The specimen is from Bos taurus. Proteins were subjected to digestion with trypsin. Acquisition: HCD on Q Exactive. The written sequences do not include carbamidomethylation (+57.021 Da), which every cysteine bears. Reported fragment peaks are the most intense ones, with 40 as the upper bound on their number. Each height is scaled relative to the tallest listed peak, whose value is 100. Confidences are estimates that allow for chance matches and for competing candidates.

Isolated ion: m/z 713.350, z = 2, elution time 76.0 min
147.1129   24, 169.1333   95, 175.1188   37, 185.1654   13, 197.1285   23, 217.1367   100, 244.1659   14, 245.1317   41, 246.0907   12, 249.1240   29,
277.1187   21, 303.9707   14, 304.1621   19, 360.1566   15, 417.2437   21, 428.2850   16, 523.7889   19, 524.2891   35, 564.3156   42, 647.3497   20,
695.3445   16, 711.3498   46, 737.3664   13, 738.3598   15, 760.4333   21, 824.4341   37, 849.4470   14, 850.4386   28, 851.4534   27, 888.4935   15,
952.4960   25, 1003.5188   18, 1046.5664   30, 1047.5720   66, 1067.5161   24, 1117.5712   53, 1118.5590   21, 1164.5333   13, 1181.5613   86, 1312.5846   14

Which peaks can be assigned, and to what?
y(1) 175.1188
a(2) 217.1367
b(2) 245.1317
internal-MN 246.0907
y(2) 304.1621
y(3) 417.2437
y(4) 564.3156
y(5)-CH4SO 647.3497
y(5) 711.3498
y(6)-CH4SO 760.4333
y(6) 824.4341
y(7)-CH4SO 888.4935
y(7) 952.4960
y(8)-CH4SO 1003.5188
y(8) 1067.5161
y(9)-NH3 1164.5333
y(9) 1181.5613
y(10) 1312.5846

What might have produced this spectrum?
IMNDQLM[Oxidation]FLER
Conf.: 0.99
Competing matches: none in contention